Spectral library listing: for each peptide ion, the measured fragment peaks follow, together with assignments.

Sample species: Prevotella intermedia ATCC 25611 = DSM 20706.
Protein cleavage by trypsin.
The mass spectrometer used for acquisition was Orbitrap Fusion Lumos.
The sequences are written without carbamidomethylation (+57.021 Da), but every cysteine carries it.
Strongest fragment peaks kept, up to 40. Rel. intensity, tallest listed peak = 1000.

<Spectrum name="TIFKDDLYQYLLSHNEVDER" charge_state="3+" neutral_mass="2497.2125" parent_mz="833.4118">
<peaks>
  <Peak mz="110.071" intensity="361" ann="immonium H"/>
  <Peak mz="120.080" intensity="591" ann="immonium F"/>
  <Peak mz="129.102" intensity="951"/>
  <Peak mz="136.075" intensity="888" ann="immonium Y"/>
  <Peak mz="147.113" intensity="170"/>
  <Peak mz="175.119" intensity="302" ann="y1"/>
  <Peak mz="187.144" intensity="848" ann="a2"/>
  <Peak mz="188.103" intensity="151"/>
  <Peak mz="201.123" intensity="186" ann="internal LS"/>
  <Peak mz="215.139" intensity="422" ann="b2"/>
  <Peak mz="216.097" intensity="137"/>
  <Peak mz="229.118" intensity="345" ann="internal DL"/>
  <Peak mz="261.159" intensity="118" ann="internal IF"/>
  <Peak mz="272.172" intensity="122"/>
  <Peak mz="276.170" intensity="252" ann="internal FK"/>
  <Peak mz="304.161" intensity="1000" ann="y2"/>
  <Peak mz="449.706" intensity="117" ann="y7²⁺"/>
  <Peak mz="707.378" intensity="179"/>
  <Peak mz="761.344" intensity="263" ann="y6"/>
  <Peak mz="762.364" intensity="428"/>
  <Peak mz="819.423" intensity="140"/>
  <Peak mz="829.934" intensity="123"/>
  <Peak mz="835.433" intensity="290"/>
  <Peak mz="858.461" intensity="134"/>
  <Peak mz="870.448" intensity="135"/>
  <Peak mz="898.401" intensity="278" ann="y7"/>
  <Peak mz="900.513" intensity="295"/>
  <Peak mz="958.476" intensity="131"/>
  <Peak mz="985.434" intensity="642" ann="y8"/>
  <Peak mz="1003.510" intensity="142"/>
  <Peak mz="1004.964" intensity="303" ann="y16²⁺"/>
  <Peak mz="1069.013" intensity="246" ann="y17²⁺"/>
  <Peak mz="1070.612" intensity="123"/>
  <Peak mz="1088.544" intensity="188"/>
  <Peak mz="1098.517" intensity="357" ann="y9"/>
  <Peak mz="1141.647" intensity="191"/>
  <Peak mz="1142.552" intensity="144" ann="y18²⁺"/>
  <Peak mz="1143.050" intensity="393"/>
  <Peak mz="1211.603" intensity="209" ann="y10"/>
  <Peak mz="1374.666" intensity="160" ann="y11"/>
</peaks>
</Spectrum>
ID confidence: 0.99

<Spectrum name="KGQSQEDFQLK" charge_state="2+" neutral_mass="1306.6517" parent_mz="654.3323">
<peaks>
  <Peak mz="101.070" intensity="307" ann="immonium Q"/>
  <Peak mz="120.080" intensity="314" ann="immonium F"/>
  <Peak mz="129.102" intensity="1000" ann="y1-H2O"/>
  <Peak mz="130.086" intensity="309" ann="y1-NH3"/>
  <Peak mz="147.112" intensity="637" ann="y1"/>
  <Peak mz="242.186" intensity="124" ann="y2-H2O"/>
  <Peak mz="246.124" intensity="116"/>
  <Peak mz="251.175" intensity="120"/>
  <Peak mz="260.196" intensity="605" ann="y2"/>
  <Peak mz="276.134" intensity="134" ann="internal FQ"/>
  <Peak mz="314.181" intensity="101" ann="b3"/>
  <Peak mz="340.197" intensity="106"/>
  <Peak mz="371.228" intensity="111" ann="y3-NH3"/>
  <Peak mz="387.173" intensity="168" ann="b7²⁺"/>
  <Peak mz="388.255" intensity="189" ann="y3"/>
  <Peak mz="446.710" intensity="175"/>
  <Peak mz="460.707" intensity="110" ann="b8²⁺"/>
  <Peak mz="475.723" intensity="136"/>
  <Peak mz="476.223" intensity="180"/>
  <Peak mz="535.323" intensity="635" ann="y4"/>
  <Peak mz="552.772" intensity="139" ann="y9-H2O²⁺"/>
  <Peak mz="555.758" intensity="99"/>
  <Peak mz="645.330" intensity="207" ann="p-H2O²⁺"/>
  <Peak mz="645.821" intensity="467" ann="p-NH3²⁺"/>
  <Peak mz="650.351" intensity="121" ann="y5"/>
  <Peak mz="756.317" intensity="113" ann="b7-NH3"/>
  <Peak mz="773.341" intensity="831" ann="b7"/>
  <Peak mz="779.391" intensity="143" ann="y6"/>
  <Peak mz="890.427" intensity="98" ann="y7-NH3"/>
  <Peak mz="907.452" intensity="155" ann="y7"/>
  <Peak mz="920.408" intensity="490" ann="b8"/>
  <Peak mz="937.440" intensity="111"/>
  <Peak mz="994.480" intensity="479" ann="y8"/>
  <Peak mz="1031.440" intensity="133" ann="b9-NH3"/>
  <Peak mz="1040.502" intensity="134"/>
  <Peak mz="1048.467" intensity="727" ann="b9"/>
  <Peak mz="1105.521" intensity="141" ann="y9-NH3"/>
  <Peak mz="1144.525" intensity="106" ann="b10-NH3"/>
  <Peak mz="1161.551" intensity="396" ann="b10"/>
  <Peak mz="1179.561" intensity="948" ann="y10"/>
</peaks>
</Spectrum>
ID confidence: 0.99